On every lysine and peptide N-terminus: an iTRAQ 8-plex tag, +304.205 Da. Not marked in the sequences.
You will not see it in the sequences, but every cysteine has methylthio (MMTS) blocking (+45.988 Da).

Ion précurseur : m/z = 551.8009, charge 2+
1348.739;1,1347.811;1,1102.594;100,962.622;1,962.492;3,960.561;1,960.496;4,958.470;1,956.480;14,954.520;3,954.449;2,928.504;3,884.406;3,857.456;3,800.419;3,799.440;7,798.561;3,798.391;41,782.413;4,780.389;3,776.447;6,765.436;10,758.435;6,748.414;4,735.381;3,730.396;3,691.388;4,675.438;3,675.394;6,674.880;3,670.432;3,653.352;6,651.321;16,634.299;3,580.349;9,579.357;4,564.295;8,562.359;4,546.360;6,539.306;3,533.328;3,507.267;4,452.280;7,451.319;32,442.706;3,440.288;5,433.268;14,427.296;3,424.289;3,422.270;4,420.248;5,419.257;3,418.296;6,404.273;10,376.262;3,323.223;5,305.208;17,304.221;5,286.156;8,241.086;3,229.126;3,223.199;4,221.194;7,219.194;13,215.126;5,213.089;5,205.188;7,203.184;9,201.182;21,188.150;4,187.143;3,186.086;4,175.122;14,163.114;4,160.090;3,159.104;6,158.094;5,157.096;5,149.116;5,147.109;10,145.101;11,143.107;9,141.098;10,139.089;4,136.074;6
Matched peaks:
* 175.122 = y(1) +R
* 507.267 = y(5)
* 564.295 = y(6) +G
* 651.321 = y(7) +S
* 452.280 = b(1) +F
* 539.306 = b(2) +S
* 653.352 = b(4) +GG
* 800.419 = b(5) +F
* 857.456 = b(6) +G
* 158.094 = y(1)-NH3
* 229.126 = y(2)-NH3
* 286.156 = y(3)-NH3
* 634.299 = y(7)-NH3
* 782.413 = b(5)-H2O
* 424.289 = a(1)
* 1102.594 = precursor
Rank 1: FSGGFGAR (90%)
Modified residues: only the fixed ones
Formula: C43[13C]7H75N14[15N]O13
Monoisotopic mass: 1101.5874 Da
Mass error: -0.1 ppm
Share of listed intensity explained: 30%
Bonds covered: 7 of 7
Observed mass: 1101.587 Da

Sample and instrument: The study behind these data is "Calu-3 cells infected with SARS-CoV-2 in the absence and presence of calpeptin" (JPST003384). The analysed material came from Homo sapiens. Conditions of this sample: strain: Calu-3; material: cells. Protein cleavage by trypsin. Run on TripleTOF 5600.